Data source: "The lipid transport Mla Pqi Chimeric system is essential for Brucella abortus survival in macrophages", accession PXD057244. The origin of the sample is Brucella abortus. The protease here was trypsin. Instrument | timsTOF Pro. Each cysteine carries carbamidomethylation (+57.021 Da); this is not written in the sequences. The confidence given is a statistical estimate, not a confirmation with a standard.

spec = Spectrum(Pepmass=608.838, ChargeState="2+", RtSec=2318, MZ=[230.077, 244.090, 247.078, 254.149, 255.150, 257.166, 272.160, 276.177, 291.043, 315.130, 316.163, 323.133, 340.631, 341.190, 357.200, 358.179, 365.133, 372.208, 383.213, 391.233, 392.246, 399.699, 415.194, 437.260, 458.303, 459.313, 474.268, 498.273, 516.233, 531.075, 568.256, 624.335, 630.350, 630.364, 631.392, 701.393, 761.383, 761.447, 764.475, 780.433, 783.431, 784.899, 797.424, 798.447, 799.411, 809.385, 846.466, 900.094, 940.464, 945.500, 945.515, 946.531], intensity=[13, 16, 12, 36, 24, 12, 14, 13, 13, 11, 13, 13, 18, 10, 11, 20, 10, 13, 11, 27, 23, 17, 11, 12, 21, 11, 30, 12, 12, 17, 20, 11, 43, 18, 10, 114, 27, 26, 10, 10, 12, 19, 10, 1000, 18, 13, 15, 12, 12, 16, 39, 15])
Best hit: ASLFPAGDAIVR 90%
Modified residues: none
Matched intensity: 68%
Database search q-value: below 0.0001
Protein's organism: Brucella abortus
Interpreted peaks: internal AGD at 244.090 | b3-H2O at 254.149 | b3 at 272.160 | internal AGDA at 315.130 | internal FPA at 316.163 | y4 at 458.303 | b5-H2O at 498.273 | y6 at 630.350 | y7 at 701.393 | y8-H2O at 780.433 | y8 at 798.447 | y9 at 945.515